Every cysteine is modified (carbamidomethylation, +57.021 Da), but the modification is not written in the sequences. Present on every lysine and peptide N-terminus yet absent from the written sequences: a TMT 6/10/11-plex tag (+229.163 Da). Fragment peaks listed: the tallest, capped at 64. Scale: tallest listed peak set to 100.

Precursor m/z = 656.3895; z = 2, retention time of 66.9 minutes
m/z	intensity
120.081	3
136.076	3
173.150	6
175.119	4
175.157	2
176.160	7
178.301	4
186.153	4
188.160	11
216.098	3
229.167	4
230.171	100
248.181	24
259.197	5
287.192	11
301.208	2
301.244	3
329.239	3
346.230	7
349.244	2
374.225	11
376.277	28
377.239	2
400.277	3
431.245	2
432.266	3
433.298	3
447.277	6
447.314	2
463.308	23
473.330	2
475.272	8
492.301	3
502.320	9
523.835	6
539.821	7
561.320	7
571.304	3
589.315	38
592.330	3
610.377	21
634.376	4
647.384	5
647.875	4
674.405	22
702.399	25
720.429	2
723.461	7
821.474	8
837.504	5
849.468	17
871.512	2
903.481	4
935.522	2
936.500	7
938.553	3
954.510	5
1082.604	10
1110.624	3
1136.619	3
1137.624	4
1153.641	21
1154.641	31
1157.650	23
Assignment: GSTNLFSK
Confidence: near certain
Chemical formula: C53[13C]8H100N12[15N]2O17
Intensity explained: 61%
Bond coverage: 7 of 7
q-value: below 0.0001
Source protein: MAP/microtubule affinity-regulating kinase 3 (Mark3, Q03141)
Species: Mus musculus
Stretches of unproven order: none
Marked peaks: 376.277 -> y1; 463.308 -> y2; 610.377 -> y3; 723.461 -> y4; 837.504 -> y5; 938.553 -> y6; 287.192 -> b1; 374.225 -> b2; 475.272 -> b3; 589.315 -> b4; 702.399 -> b5; 849.468 -> b6; 936.500 -> b7; 571.304 -> b4-18; 259.197 -> a1; 346.230 -> a2; 447.277 -> a3; 561.320 -> a4; 674.405 -> a5; 821.474 -> a6; 647.384 -> precursor-18^2+; 647.875 -> precursor-17^2+; 120.081 -> immonium F; 230.171 -> cleaved tag

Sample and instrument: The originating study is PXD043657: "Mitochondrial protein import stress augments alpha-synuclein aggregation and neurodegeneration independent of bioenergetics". The sample analysed here came from Mus musculus. Sample details: material: spinal cord, Triton X-100 insoluble fraction; extract: 0.5% Triton X-100 insoluble fraction. The enzyme used for digestion was trypsin. Source instrument: Orbitrap Fusion Lumos.